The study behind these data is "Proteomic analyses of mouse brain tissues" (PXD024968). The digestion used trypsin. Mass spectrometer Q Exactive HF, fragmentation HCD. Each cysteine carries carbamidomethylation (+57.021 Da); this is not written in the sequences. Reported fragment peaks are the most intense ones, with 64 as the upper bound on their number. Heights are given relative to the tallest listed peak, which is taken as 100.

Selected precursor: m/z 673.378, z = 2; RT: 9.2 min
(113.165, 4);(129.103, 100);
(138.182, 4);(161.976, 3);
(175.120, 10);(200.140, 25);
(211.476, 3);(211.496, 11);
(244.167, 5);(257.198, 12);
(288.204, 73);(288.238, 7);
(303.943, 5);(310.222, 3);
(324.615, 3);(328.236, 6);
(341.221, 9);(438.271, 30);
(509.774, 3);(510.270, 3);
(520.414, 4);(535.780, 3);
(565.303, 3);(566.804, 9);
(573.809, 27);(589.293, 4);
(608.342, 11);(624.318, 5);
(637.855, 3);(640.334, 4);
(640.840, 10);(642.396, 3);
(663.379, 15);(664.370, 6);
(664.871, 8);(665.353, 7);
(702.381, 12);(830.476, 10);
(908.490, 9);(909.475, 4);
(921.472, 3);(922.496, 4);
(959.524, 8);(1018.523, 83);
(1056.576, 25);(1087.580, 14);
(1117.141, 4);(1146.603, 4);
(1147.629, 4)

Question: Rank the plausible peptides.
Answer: AKKPEEPQPPPK
Probability: 99%
Runners-up: none close

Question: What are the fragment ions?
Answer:
y1-H2O	129.10
b2	200.14
y2	244.17
b3-H2O	310.22
b3	328.24
y3	341.22
y4	438.27
y10-NH3^2	565.30
y10^2	573.81
y11^2	637.86
y6	663.38
prec-H2O^2	664.37
prec-NH3^2	664.87
b6-H2O	665.35
b8	908.49
y8	921.47
y9	1018.52
y10	1146.60

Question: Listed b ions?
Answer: b2, b3 and b8.

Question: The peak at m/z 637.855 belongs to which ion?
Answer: The peak at m/z 637.855 comes from y11^2, that is, the last 11 residues (KKPEEPQPPPK), charge 2+.

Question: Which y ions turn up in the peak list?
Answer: y2, y3, y4, y6, y8, y9, y10 and y11.